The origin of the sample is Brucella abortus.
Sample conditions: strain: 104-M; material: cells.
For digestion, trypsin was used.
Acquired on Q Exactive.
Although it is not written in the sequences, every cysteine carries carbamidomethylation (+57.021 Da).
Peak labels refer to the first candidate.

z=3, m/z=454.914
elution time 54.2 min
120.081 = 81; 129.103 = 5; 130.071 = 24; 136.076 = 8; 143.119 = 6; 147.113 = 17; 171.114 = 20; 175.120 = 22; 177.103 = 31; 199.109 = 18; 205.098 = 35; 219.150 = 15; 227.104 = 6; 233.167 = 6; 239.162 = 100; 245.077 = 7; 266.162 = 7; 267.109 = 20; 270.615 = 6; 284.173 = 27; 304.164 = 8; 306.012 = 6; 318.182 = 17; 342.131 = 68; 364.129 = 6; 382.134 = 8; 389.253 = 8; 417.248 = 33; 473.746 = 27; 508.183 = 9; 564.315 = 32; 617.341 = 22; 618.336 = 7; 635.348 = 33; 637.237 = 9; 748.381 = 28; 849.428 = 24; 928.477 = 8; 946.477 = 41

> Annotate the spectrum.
[(120.08, "Imm-F"), (129.10, "y1-18"), (136.08, "Imm-Y"), (143.12, "a2"), (147.11, "y1"), (171.11, "b2"), (177.10, "internal GF-28"), (199.11, "internal PT"), (205.10, "internal GF"), (266.16, "y2-18"), (284.17, "y2"), (304.16, "internal GFV"), (318.18, "b3"), (389.25, "a4"), (417.25, "b4"), (473.75, "y8^2"), (617.34, "y5"), (748.38, "y6"), (849.43, "y7"), (928.48, "y8-18"), (946.48, "y8")]

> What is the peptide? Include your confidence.
IGFVPTMGYLHK [0.99]

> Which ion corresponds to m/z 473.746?
That peak, m/z 473.746, is y8^2: the last 8 residues (PTMGYLHK), charge 2+.